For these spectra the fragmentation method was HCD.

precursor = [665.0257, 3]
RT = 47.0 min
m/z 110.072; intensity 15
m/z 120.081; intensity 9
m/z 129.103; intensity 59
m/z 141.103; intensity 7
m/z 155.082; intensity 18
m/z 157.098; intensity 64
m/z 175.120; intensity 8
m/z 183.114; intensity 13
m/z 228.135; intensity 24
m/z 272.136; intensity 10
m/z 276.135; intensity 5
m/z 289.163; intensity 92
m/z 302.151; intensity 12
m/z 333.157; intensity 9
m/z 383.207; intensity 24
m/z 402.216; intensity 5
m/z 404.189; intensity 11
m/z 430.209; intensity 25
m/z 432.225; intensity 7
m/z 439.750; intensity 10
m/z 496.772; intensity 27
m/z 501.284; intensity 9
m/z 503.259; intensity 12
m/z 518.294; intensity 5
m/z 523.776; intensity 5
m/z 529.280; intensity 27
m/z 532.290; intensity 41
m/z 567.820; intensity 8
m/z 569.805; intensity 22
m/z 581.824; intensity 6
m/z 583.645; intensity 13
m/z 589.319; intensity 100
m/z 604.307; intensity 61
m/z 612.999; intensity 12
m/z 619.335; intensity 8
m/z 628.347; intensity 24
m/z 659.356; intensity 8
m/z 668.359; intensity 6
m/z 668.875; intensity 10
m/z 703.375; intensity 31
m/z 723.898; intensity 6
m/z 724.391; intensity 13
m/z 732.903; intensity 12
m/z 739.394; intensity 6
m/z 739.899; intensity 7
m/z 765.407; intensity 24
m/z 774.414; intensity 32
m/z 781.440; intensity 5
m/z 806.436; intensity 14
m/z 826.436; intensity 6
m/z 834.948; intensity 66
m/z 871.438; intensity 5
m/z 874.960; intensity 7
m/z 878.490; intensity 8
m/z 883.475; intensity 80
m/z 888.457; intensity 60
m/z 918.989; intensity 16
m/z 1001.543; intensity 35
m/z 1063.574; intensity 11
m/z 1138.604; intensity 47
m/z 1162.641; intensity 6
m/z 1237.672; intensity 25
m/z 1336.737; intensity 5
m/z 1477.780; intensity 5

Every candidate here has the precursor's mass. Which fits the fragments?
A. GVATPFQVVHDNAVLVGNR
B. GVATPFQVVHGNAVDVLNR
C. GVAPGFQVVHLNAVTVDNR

Chosen: C (GVAPGFQVVHLNAVTVDNR).

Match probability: 0.99
Annotated peaks:
immonium H	110.07
immonium F	120.08
a2	129.10
internal PG	155.08
b2	157.10
y1	175.12
b3	228.14
y2-NH3	272.14
internal FQ	276.14
y2	289.16
internal PGF	302.15
internal GFQ	333.16
y3	404.19
internal PGFQ	430.21
internal GFQV	432.23
b10^2	496.77
a6	501.28
y4	503.26
b6	529.28
y10^2	569.81
y16^3	589.32
y5	604.31
y17^3	613.00
y11^2	619.34
internal PGFQVV	628.35
prec-NH3^3	659.36
y12^2	668.88
y6	703.38
y13-H2O^2	723.90
y13-NH3^2	724.39
y13^2	732.90
y7	774.41
y14^2	806.44
y15-NH3^2	826.44
y15^2	834.95
y8-NH3	871.44
y16-NH3^2	874.96
y16^2	883.48
y8	888.46
y17^2	918.99
y9	1001.54
y10	1138.60
y11	1237.67
y12	1336.74